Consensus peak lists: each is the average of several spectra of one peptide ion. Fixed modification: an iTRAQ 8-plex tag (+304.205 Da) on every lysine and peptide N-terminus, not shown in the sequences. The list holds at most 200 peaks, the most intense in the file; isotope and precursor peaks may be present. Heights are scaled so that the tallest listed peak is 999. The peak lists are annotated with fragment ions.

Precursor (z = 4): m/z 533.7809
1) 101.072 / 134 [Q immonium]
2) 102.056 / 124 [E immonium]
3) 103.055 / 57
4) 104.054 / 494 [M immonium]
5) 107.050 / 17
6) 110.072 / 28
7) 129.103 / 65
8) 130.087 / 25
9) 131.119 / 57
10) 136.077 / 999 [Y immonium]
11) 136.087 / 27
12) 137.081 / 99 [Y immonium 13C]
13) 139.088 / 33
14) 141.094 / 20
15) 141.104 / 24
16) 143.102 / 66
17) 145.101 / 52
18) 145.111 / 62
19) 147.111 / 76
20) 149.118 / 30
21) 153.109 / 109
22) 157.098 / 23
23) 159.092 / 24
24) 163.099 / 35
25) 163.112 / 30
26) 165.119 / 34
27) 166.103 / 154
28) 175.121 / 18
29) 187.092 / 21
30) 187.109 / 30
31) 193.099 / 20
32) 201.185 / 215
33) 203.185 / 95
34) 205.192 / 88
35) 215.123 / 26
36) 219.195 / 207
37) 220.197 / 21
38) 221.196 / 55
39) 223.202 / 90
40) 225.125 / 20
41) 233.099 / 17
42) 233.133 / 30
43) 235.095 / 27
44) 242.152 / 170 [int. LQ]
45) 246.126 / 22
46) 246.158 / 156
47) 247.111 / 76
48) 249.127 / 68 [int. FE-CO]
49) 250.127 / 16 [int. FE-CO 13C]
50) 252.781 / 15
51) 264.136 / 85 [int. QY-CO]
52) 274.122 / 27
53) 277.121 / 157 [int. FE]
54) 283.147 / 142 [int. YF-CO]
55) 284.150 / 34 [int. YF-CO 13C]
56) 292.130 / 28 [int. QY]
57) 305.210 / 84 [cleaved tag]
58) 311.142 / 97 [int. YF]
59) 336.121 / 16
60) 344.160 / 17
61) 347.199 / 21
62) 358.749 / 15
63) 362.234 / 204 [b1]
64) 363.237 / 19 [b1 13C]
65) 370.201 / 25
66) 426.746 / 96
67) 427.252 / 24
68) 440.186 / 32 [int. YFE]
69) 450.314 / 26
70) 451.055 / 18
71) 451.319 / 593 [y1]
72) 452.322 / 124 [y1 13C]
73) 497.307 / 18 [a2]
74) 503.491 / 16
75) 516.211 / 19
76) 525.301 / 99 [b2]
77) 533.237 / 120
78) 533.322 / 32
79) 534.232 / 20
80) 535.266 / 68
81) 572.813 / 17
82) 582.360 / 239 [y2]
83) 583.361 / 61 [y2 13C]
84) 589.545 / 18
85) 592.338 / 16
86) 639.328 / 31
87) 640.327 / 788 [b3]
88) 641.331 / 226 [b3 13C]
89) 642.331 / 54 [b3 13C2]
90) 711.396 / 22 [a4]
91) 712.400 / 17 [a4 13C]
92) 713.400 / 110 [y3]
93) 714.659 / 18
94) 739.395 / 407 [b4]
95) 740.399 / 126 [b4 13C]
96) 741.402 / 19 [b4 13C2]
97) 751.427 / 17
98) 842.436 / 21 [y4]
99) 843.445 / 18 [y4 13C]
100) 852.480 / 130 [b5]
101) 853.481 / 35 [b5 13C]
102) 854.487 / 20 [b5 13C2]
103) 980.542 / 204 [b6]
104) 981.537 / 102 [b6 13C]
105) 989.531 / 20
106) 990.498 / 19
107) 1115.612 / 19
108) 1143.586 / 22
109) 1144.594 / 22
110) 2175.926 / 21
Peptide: GYDVLQYFEMMK - very strong, 99%
PTMs: only the fixed ones
Molecular formula: C84[13C]14H150N20[15N]2O26S2
Source protein: Formate dehydrogenase-O major subunit (fdoG, P32176)
Residues whose order the peaks leave open: Y7-F8

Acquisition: This sample is of Escherichia coli origin. Fragmentation | HCD.